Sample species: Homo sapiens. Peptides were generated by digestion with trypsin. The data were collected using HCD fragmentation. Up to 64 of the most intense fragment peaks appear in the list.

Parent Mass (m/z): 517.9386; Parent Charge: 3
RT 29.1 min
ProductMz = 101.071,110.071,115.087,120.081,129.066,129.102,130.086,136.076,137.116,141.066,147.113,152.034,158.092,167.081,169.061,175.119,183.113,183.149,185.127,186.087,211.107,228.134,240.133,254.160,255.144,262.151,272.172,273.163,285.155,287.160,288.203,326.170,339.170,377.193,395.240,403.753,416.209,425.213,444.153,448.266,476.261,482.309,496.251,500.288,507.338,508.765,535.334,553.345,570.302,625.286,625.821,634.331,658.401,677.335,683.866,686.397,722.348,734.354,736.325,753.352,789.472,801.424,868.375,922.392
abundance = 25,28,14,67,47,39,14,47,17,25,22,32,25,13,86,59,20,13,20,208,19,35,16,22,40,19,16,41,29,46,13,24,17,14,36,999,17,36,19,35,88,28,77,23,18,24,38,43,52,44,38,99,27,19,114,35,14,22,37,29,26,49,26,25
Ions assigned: 101.071 [imm Q] | 158.092 [a2] | 169.061 [b2-17] | 175.119 [y1] | 186.087 [b2] | 228.134 [int(QV)] | 254.160 [y2-18] | 255.144 [y2-17] | 272.172 [y2] | 285.155 [b3] | 395.240 [y7-17^2] | 403.753 [y7^2] | 482.309 [y4] | 535.334 [int(PRAPI)] | 553.345 [y5] | 570.302 [y10^2] | 625.821 [y11-17^2] | 634.331 [y11^2] | 683.866 [y12^2] | 789.472 [y7-17]
Hits:
  GQVQMSDPRAPIPR, very strong, 99%
PTMs: none
Monoisotopic mass: 1550.7987 Da
Neutral mass: 1550.794 Da